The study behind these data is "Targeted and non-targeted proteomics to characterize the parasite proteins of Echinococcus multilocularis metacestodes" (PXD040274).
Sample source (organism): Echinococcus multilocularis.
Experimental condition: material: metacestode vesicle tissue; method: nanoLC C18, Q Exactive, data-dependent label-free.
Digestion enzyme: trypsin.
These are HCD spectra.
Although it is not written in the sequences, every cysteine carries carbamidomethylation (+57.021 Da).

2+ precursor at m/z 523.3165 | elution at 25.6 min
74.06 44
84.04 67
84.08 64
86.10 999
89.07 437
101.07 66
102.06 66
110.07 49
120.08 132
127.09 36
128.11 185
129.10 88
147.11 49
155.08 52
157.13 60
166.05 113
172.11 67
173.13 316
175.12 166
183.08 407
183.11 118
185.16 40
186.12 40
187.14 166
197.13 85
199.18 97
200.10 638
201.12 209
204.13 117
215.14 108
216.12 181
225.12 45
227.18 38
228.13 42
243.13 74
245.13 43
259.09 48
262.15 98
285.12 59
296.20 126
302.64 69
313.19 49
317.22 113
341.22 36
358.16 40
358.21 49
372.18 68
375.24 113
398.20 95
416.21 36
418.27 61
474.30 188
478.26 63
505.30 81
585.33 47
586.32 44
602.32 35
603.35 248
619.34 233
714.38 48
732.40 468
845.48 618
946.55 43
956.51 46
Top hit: VTIINSTLGK
Confidence in the match: very strong
Also possible: -
Modifications: none
Chemical formula: C46H84N12O15
Error: +0.5 ppm
Cleavages seen: 8 of 9
From protein: 2 amino 3 ketobutyrate coenzyme A ligase (EmuJ_000107200, A0A087VY86)
Precursor neutral mass: 1044.618 Da
Order not shown by the fragments: none
Assignments:
ion	m/z
T immonium	74.06
K-NH3 immonium	84.08
L/I immonium	86.10
y1-H2O	129.10
y1	147.11
a2	173.13
b2-H2O	183.11
y2-H2O	186.12
b2	201.12
y2	204.13
b3-H2O	296.20
y3	317.22
int IIN	341.22
y7-NH3++	358.21
int INST	416.21
y4	418.27
y5	505.30
y6-NH3	602.32
y6	619.34
y9	946.55